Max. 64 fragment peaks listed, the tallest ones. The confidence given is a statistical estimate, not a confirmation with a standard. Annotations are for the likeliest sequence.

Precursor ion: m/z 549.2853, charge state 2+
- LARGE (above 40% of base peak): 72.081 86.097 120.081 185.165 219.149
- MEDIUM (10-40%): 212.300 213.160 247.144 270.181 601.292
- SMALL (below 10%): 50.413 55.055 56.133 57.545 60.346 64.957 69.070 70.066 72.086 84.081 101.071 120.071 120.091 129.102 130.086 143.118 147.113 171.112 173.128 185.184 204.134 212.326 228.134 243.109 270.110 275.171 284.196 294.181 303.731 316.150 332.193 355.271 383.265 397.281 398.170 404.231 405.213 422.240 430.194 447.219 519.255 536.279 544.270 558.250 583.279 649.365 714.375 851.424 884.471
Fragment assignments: immonium F at 120.081; immonium L/I at 86.097; a2 at 219.149; immonium V at 72.081; b2 at 247.144; y7 at 851.424; y5 at 649.365; y3-NH3 at 405.213; y4 at 536.279; y2 at 294.181; y3 at 422.240; y1 at 147.113; y1-H2O at 129.102; internal NQ at 243.109; y3-H2O at 404.231; internal LN at 228.134; internal SDL at 316.150; y1-NH3 at 130.086; immonium Q at 101.071; internal SDLN at 430.194; y4-NH3 at 519.255; immonium K-NH3 at 84.081
Match: FVSDLNQFK, probability 99%
Formula: C51H76N12O15
Mass error: +0.7 ppm
Bonds covered: 6 of 8
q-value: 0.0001
Neutral mass: 1096.556 Da

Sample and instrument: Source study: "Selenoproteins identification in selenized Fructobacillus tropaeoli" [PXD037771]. Species: Fructobacillus tropaeoli. Digested with trypsin. Recorded with HCD fragmentation (instrument: Q Exactive HF).